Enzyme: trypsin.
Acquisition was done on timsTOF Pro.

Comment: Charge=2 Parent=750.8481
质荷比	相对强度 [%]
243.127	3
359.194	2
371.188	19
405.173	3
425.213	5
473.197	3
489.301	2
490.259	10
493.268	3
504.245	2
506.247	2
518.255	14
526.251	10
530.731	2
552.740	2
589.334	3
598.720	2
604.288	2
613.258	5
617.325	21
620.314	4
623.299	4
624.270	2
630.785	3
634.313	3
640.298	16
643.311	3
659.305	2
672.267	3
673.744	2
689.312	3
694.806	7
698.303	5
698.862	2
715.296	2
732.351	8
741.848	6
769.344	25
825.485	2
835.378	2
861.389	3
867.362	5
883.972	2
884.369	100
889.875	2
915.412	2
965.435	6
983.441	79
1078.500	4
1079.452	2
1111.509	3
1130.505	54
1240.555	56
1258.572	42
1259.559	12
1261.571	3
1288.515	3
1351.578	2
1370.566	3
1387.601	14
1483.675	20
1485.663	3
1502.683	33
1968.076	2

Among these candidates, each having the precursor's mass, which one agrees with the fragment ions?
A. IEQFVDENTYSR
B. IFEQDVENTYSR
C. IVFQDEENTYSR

It's A: IEQFVDENTYSR.

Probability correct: 0.99
Ion assignments: 371.188 -> b3, 405.173 -> int(EQF), 425.213 -> y3, 490.259 -> a4, 504.245 -> int(EQFV), 518.255 -> b4, 526.251 -> y4, 589.334 -> a5, 617.325 -> b5, 640.298 -> y5, 732.351 -> b6, 741.848 -> precursor-H2O++, 769.344 -> y6, 861.389 -> b7, 867.362 -> y7-NH3, 884.369 -> y7, 965.435 -> y8-H2O, 983.441 -> y8, 1130.505 -> y9, 1240.555 -> y10-H2O, 1258.572 -> y10, 1370.566 -> y11-NH3, 1387.601 -> y11